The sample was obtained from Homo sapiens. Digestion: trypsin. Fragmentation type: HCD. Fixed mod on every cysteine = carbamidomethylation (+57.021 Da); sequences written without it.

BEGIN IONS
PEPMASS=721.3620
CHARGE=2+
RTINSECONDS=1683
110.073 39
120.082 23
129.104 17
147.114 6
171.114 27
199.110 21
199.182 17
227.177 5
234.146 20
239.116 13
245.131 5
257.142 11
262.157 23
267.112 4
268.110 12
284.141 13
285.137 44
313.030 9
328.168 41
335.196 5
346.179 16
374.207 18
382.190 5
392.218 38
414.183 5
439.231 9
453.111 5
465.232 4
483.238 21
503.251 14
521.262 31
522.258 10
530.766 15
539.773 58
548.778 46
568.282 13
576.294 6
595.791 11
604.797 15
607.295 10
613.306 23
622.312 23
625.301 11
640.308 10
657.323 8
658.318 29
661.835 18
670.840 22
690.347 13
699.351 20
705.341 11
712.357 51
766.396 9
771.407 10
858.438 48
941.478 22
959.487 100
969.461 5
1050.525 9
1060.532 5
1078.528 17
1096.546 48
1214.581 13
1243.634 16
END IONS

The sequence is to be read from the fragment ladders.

Charge 2+ and m/z 721.3620 put the neutral mass of the precursor at 1440.709 Da.

Starting from water plus a proton (19.018), the y series reads from the C-terminus:
y1 147.114: +128.096 = K
y2 234.146: +87.032 = S
y3 335.196: +101.050 = T
y4 392.218: +57.022 = G
y5 521.262: +129.044 = maybe E
y6 658.318: +137.056 = H
y7 771.407: +113.089 = L/I
y8 858.438: +87.031 = S
y9 959.487: +101.049 = T
y10 1096.546: +137.059 = H
End of the y ladder to MH+: 345.17 = residues left unassigned

b series, reading in from the N-terminus, initial value a proton (1.007):
b2 199.110: +198.103 = possibly P + T (order not shown)
b3 346.179: +147.069 = F
b4 483.238: +137.059 = H

The steps fix {198.103}FHTSLH{129.044}GTSK, where a mass stands for residues that they leave open. L is written for L/I.

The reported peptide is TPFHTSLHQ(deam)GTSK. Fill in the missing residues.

198.103 = TP (calculated 198.100)
129.044 = Q(deam) (calculated 129.043)
The whole peptide comes to 1440.700 Da, against 1440.709 measured.

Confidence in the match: secure, 99%
Marked peaks:
imm(H)	110.073
imm(F)	120.082
y1-H2O	129.104
y1	147.114
a2	171.114
b2	199.110
y2	234.146
internal HT	239.116
internal PF	245.131
internal FH-CO	257.142
internal HQ(deam)	267.112
internal FH	285.137
b3-H2O	328.168
y3	335.196
b3	346.179
y4-H2O	374.207
internal PFH	382.190
y4	392.218
internal HTSL	439.231
b4-H2O	465.232
b4	483.238
y5-H2O	503.251
y5	521.262
y10-H2O²⁺	539.773
y10²⁺	548.778
b11-H2O²⁺	595.791
b11²⁺	604.797
y11-H2O²⁺	613.306
y11²⁺	622.312
y6-H2O	640.308
y6	658.318
y12-H2O²⁺	661.835
y12²⁺	670.840
precursor-H2O²⁺	712.357
b7-H2O	766.396
y7	771.407
y8	858.438
y9-H2O	941.478
y9	959.487
y10-H2O	1078.528
y10	1096.546